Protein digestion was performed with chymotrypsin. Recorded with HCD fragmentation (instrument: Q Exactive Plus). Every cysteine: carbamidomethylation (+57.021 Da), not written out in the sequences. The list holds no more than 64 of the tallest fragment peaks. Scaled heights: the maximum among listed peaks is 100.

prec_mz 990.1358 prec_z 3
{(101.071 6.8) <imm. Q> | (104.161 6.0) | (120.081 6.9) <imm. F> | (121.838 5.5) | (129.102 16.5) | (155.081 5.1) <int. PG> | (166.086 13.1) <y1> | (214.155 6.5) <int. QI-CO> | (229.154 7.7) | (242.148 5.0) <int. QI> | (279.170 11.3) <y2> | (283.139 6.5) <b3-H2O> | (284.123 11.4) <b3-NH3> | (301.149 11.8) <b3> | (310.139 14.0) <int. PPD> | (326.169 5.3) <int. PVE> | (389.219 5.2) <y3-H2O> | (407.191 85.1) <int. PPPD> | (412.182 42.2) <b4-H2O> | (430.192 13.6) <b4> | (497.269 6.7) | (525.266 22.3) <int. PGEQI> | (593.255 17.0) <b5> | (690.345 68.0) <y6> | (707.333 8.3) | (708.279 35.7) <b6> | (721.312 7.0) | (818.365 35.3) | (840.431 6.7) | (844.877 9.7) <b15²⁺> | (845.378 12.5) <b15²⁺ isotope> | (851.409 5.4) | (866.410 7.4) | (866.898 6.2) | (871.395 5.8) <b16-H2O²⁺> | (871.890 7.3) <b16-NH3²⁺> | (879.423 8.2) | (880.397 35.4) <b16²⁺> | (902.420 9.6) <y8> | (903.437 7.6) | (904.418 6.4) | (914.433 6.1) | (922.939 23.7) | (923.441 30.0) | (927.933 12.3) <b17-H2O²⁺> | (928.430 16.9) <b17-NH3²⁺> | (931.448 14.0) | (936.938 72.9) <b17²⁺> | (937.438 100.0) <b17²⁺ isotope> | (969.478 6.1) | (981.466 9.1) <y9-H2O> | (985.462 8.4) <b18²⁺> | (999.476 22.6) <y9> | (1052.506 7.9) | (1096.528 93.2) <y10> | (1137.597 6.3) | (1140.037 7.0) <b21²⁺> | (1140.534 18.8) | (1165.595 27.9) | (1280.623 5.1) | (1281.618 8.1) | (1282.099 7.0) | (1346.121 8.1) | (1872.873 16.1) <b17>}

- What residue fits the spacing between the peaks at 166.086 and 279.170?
  Gap: 113.084 | Match: leucine or isoleucine (L/I) | Residue mass: 113.084

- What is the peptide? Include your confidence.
  * DGKEYDPVEARQGQDAIPPPDPGEQIF (very high, 99%)

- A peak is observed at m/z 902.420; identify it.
  Assignment for m/z 902.420: y8, i.e. the last 8 residues (PDPGEQIF), charge 1+.

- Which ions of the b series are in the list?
  b3, b4, b5, b6, b15, b16, b17, b18 and b21.

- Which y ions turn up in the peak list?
  y1, y2, y6, y8, y9 and y10.